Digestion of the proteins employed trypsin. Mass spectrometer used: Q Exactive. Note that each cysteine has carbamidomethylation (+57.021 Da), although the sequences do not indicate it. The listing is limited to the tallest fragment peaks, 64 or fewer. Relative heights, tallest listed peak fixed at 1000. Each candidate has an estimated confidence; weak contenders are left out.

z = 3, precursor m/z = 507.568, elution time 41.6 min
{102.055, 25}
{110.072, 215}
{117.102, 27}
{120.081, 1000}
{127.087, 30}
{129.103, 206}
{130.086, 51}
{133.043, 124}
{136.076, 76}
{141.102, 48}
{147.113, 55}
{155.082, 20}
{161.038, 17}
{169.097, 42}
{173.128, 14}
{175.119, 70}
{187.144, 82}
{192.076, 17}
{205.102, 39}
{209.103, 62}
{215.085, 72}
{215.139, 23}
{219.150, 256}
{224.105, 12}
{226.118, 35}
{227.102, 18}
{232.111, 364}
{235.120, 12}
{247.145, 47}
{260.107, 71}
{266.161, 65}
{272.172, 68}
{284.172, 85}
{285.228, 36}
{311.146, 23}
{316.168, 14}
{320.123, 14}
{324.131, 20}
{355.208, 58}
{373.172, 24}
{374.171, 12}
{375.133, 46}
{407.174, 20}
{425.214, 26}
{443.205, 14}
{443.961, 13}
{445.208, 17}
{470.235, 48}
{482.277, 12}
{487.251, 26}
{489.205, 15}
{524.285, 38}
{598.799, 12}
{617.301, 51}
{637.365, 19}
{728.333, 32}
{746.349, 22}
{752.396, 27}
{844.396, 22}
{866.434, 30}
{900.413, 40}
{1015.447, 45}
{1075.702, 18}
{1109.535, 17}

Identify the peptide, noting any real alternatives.
FVCVDGPEFDAHK (99%)

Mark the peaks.
imm(E) at 102.055, imm(H) at 110.072, imm(F) at 120.081, internal-GP-CO at 127.087, y1-H2O at 129.103, y1-NH3 at 130.086, imm(C(cam)) at 133.043, y1 at 147.113, internal-GP at 155.082, internal-AH at 209.103, a2 at 219.150, internal-PE at 227.102, internal-VC-CO at 232.111, b2 at 247.145, internal-VC at 260.107, y2-H2O at 266.161, y2 at 284.172, internal-DAH at 324.131, y3 at 355.208, internal-PEF at 374.171, internal-CVD at 375.133, b3 at 407.174, y4 at 470.235, y5 at 617.301, y6-H2O at 728.333, y6 at 746.349, y8 at 900.413, y9 at 1015.447

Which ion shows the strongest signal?
It is imm(F) at m/z 120.081: the immonium ion of phenylalanine.